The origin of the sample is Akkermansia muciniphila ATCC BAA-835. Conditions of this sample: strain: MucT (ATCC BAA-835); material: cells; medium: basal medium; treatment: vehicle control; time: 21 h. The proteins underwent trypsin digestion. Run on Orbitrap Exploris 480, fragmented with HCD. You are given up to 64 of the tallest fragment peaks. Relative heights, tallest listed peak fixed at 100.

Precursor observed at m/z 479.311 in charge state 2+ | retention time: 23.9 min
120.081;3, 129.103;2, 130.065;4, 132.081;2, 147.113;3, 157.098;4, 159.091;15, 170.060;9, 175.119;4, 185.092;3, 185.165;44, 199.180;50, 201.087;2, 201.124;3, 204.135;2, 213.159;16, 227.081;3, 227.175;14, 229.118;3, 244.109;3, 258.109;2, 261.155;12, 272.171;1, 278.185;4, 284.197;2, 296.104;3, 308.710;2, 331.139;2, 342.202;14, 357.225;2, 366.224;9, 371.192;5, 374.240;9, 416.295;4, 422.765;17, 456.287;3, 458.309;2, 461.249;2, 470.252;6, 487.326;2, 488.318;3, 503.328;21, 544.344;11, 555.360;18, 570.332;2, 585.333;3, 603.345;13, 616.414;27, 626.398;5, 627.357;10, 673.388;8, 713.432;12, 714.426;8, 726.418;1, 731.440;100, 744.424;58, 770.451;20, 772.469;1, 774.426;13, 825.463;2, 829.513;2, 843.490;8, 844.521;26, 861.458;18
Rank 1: LLDLSLRK - confident
Modifications: none; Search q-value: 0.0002; Protein's organism: Akkermansia muciniphila
Peak identities: y1 = 147.113, y3 = 416.295, y4 = 503.328, y5 = 616.414, y5++ = 308.710, y6 = 731.440, y6++ = 366.224, y7 = 844.521, y7++ = 422.765, b2 = 227.175, b3 = 342.202, y1-H2O = 129.103, y6-H2O = 713.432, a2 = 199.180, internal LS = 201.124, internal LD = 229.118, internal SLR = 357.225
Probable second peptide in the scan: LVAEGLIGGK, charge 2, m/z 478.79; its peaks: y2 = 204.135, b2 = 213.159, y3 = 261.155, b3 = 284.197, y4 = 374.240, y5 = 487.326, y6 = 544.344, y7 = 673.388, y8 = 744.424, y9 = 843.490